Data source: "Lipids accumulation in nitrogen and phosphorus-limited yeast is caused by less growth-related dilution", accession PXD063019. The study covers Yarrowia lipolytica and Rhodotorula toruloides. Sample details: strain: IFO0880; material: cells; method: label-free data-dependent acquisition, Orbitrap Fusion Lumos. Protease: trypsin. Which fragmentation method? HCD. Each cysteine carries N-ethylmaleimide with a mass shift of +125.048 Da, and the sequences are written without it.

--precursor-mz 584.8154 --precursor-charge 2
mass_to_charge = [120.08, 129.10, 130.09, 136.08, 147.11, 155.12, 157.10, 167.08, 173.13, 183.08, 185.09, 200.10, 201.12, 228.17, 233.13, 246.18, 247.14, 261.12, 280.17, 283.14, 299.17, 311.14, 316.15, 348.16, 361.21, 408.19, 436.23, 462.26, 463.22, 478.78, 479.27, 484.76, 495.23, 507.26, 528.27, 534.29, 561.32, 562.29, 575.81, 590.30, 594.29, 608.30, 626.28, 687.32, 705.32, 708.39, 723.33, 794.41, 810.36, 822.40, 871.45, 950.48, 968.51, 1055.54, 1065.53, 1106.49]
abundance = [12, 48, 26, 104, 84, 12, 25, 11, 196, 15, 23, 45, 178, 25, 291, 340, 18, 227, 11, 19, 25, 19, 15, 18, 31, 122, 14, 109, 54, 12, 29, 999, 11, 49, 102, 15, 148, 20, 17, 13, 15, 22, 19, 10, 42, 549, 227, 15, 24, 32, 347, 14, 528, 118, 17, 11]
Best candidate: ISPYFVTDVK
Conf.: 99%
PTMs: none; Molecular formula: C56H85N11O16; Monoisotopic mass: 1167.6176 Da; Precursor mass error: -1.1 ppm; Bond coverage: 9 of 9; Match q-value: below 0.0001; Order not fixed by the main ion series: none
Labelled peaks:
y8++	484.76
y6	708.39
y8	968.51
y7	871.45
y2	246.18
int PY-CO	233.13
int PYFVTD	723.33
int PY	261.12
a2	173.13
b2	201.12
y5	561.32
int PYF	408.19
y9	1055.54
y4	462.26
imm Y	136.08
y9++	528.27
y1	147.11
int FVTD	463.22
int PYFV	507.26
y1-H2O	129.10
y3	361.21
y1-NH3	130.09
int SP-CO	157.10
y2-H2O	228.17
int SP	185.09
b5	608.30
int YF	311.14
int YF-CO	283.14
int SPY	348.16
int FV	247.14
prec-H2O++	575.81
int VTD	316.15
y7++	436.23
b5-H2O	590.30
imm F	120.08
b3-H2O	280.17
int SP-H2O	167.08
int SPYF	495.23